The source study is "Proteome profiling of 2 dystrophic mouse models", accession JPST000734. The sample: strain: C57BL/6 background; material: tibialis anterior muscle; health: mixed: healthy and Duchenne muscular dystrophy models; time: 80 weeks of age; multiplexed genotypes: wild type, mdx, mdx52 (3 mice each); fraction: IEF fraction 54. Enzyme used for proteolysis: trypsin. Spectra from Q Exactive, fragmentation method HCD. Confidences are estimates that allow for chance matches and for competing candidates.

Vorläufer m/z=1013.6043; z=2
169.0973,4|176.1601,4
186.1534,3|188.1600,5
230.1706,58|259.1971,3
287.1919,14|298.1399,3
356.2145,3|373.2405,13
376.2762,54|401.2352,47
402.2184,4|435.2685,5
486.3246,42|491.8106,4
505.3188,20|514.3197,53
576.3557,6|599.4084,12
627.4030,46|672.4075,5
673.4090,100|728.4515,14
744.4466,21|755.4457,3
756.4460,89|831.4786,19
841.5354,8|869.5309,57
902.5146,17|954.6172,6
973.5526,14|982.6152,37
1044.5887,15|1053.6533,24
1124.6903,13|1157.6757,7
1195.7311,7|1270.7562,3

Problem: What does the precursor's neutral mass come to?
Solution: The m/z less the proton mass (1.00728), all multiplied by 2, is 2025.194 Da.

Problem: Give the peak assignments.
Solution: 376.2762 -> y1, 505.3188 -> y2, 576.3557 -> y3, 673.4090 -> y4, 744.4466 -> y5, 831.4786 -> y6, 902.5146 -> y7, 973.5526 -> y8, 1044.5887 -> y9, 1157.6757 -> y10, 1270.7562 -> y11, 287.1919 -> b1, 401.2352 -> b2, 514.3197 -> b3, 627.4030 -> b4, 756.4460 -> b5, 869.5309 -> b6, 982.6152 -> b7, 1053.6533 -> b8, 1124.6903 -> b9, 1195.7311 -> b10, 259.1971 -> a1, 373.2405 -> a2, 486.3246 -> a3, 599.4084 -> a4, 728.4515 -> a5, 841.5354 -> a6, 954.6172 -> a7, 169.0973 -> int. AP, 298.1399 -> int. PAE, 230.1706 -> tag ion

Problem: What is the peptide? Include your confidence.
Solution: [+229.1629]-GNLLELLAAASAPAEK[+229.1629]
Conf.: 99%